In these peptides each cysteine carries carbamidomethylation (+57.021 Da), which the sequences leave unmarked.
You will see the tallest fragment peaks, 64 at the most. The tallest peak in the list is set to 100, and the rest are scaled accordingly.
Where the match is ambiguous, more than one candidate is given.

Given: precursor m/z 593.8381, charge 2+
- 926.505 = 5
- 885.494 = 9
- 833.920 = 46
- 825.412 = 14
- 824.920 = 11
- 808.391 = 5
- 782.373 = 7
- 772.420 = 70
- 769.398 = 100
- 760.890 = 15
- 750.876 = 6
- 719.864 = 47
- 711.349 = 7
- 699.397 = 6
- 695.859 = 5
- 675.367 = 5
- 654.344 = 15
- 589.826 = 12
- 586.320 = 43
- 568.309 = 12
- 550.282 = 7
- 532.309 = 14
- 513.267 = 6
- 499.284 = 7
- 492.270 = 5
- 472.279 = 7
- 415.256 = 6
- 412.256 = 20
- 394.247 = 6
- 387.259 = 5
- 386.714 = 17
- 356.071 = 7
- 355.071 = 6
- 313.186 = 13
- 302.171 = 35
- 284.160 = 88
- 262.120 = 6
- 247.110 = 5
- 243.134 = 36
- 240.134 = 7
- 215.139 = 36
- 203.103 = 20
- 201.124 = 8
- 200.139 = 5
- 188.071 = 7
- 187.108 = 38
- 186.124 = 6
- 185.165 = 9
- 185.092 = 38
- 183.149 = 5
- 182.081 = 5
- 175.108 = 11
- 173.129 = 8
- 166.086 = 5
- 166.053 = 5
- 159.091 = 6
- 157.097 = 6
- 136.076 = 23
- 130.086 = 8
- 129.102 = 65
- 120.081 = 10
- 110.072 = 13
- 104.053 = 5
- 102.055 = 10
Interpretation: TTVIPSKVSSPA - 0.90
Formula: C52H91N13O18; Calculated monoisotopic mass: 1185.6605 Da; Error: +1.0 ppm; Bonds covered: 5 of 11; Source protein: Vexin (VXN, Q8TAG6); Taxon: Homo sapiens; Measured neutral mass: 1185.662 Da; Termini: one end was not made by the enzyme; Order taken from the database: S6-S10, P11-A12
Annotated peaks: 284.160 b3-H2O | 772.420 y8 | 586.320 PSKVSS internal | 185.092 b2-H2O | 187.108 y2 | 302.171 b3 | 203.103 b2 | 412.256 PSKV internal | 386.714 y8++ | 313.186 PSK internal | 175.108 a2 | 499.284 PSKVS internal | 415.256 b4 | 387.259 a4 | 492.270 b10-NH3++ | 675.367 y7

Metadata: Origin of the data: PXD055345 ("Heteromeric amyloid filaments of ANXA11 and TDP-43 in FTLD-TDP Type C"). The biological material was derived from Homo sapiens. Proteins were digested with chymotrypsin. The peptide ions were fragmented by HCD; the mass spectrometer was Q Exactive Plus.